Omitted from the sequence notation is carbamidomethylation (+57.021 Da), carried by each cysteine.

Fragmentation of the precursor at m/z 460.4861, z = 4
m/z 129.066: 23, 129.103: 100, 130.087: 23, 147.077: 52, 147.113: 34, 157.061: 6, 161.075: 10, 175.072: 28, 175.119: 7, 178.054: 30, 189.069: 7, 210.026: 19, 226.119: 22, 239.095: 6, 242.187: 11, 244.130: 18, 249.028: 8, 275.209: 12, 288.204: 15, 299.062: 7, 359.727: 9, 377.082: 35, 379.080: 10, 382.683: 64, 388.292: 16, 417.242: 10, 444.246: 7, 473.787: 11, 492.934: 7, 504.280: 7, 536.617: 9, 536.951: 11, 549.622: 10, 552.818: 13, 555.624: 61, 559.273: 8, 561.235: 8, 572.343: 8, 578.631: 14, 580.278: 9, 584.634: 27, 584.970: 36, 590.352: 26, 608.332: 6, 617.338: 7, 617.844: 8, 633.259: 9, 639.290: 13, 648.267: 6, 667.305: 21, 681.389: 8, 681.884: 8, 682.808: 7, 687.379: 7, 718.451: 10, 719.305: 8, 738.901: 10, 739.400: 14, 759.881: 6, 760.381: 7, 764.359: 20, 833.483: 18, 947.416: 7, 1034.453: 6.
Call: SSGMDKESALDKSDLKK (99%)
Calculated monoisotopic mass: 1837.9091 Da
From protein: Zinc finger protein 148 (ZNF148, Q9UQR1)
Protein's organism: Homo sapiens
Precursor neutral mass: 1837.915 Da
Ions assigned: 147.113 y1; 275.209 y2; 388.292 y3; 590.352 y5; 718.451 y6; 359.727 y6++; 833.483 y7; 417.242 y7++; 473.787 y8++; 552.818 y10++; 617.338 y11++; 681.389 y12++; 738.901 y13++; 492.934 y13+++; 536.617 y14+++; 555.624 y15+++; 584.634 y16+++; 175.072 b2; 129.103 y1-H2O; 130.087 y1-NH3; 572.343 y5-H2O; 608.332 y11-H2O++; 157.061 b2-H2O; 147.077 a2; 444.246 internal-LDKS; 536.951 y14+++ M+1; 584.970 y16+++ M+1; 617.844 y11++ M+1; 739.400 y13++ M+1

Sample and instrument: Derived from Homo sapiens. The sample: treatment: SP1 motif DNA; method: label-free; reduction/alkylation: DTT and iodoacetamide. For digestion, trypsin was used. Fragmentation mode: HCD.